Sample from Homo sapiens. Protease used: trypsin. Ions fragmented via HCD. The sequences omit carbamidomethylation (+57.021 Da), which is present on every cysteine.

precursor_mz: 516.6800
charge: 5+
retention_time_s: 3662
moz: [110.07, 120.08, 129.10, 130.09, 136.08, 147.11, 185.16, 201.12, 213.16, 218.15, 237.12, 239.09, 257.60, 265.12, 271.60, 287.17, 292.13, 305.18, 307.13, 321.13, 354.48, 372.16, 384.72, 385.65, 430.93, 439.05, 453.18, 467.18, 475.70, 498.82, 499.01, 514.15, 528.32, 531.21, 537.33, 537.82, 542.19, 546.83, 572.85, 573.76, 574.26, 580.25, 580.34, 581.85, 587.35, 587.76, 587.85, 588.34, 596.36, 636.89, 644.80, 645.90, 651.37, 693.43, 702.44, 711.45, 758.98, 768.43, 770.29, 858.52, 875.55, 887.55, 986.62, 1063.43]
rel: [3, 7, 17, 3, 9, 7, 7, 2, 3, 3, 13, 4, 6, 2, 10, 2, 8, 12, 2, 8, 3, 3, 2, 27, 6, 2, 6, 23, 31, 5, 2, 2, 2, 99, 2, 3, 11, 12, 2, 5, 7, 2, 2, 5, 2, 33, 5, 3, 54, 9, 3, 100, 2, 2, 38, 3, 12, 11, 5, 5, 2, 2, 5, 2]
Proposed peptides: {"MMSGHVEYQILVVTRLAAFKSAK": "90%"}
Molecular formula: C116H191N31O31S2; Theoretical neutral mass: 2578.3764 Da; Precursor error: -4.9 ppm; Share of listed intensity explained: 48%; Protein match: HCLS1-binding protein 3 (HS1BP3, Q53T59); Residues: 34-56; Species: Homo sapiens; Observed mass: 2578.364 Da
Assigned peaks: 110.07 [H immonium], 120.08 [F immonium], 129.10 [y1-H2O], 130.09 [y1-NH3], 136.08 [Y immonium], 147.11 [y1], 185.16 [LV-CO internal], 201.12 [y2-NH3], 213.16 [LV internal], 218.15 [y2], 287.17 [y3-H2O], 292.13 [YQ internal], 305.18 [y3], 430.93 [y12+++], 537.82 [y10-H2O++], 546.83 [y10++], 580.25 [b10-NH3++], 580.34 [y5], 587.35 [y11-H2O++], 587.85 [y11-NH3++], 596.36 [y11++], 636.89 [y12-H2O++], 645.90 [y12++], 693.43 [y13-H2O++], 702.44 [y13++], 758.98 [y14++], 1063.43 [b9]